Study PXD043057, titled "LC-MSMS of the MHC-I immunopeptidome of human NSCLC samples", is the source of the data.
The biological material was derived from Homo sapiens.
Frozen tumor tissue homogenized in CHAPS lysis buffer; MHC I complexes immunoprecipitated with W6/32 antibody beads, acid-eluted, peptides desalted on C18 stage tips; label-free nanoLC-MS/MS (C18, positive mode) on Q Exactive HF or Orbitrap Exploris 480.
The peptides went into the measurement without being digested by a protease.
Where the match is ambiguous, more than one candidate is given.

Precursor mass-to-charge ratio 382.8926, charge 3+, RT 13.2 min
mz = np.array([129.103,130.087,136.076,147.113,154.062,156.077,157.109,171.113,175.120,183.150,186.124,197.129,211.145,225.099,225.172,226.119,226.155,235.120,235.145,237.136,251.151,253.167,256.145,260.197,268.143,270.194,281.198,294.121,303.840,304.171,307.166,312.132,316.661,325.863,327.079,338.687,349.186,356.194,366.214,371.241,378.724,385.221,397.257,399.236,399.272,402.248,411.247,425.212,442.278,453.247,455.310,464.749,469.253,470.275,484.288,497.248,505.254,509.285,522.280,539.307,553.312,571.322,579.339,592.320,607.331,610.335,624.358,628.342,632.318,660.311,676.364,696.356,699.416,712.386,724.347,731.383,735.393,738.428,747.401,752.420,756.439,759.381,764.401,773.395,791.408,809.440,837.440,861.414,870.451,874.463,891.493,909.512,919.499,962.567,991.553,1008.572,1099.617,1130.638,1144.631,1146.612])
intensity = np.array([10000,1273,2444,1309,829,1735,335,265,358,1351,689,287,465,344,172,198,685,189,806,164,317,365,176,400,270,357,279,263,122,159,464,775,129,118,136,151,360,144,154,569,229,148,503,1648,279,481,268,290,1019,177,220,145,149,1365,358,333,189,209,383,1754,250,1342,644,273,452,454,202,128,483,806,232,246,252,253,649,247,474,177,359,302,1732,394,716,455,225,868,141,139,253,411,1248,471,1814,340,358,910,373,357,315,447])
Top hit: KVYGKSSHLK (99%)
Molecular formula: C52H87N15O14 | Monoisotopic mass: 1145.6557 Da | Precursor error: +0.2 ppm | Bonds covered: 8 of 9 | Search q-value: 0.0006
Labelled peaks:
129.10  y1-H2O
136.08  imm. Y
919.50  y8
756.44  y7
571.32  y5
147.11  y1
130.09  y1-NH3
312.13  int(SSH)
397.26  y3
211.15  b2-NH3
260.20  y2
349.19  int(YGK)
484.29  y4
425.21  int(SSHL)
294.12  int(SSH-H2O)
870.45  b8-NH3
699.42  y6
553.31  y5-H2O
378.72  y7++
738.43  y7-H2O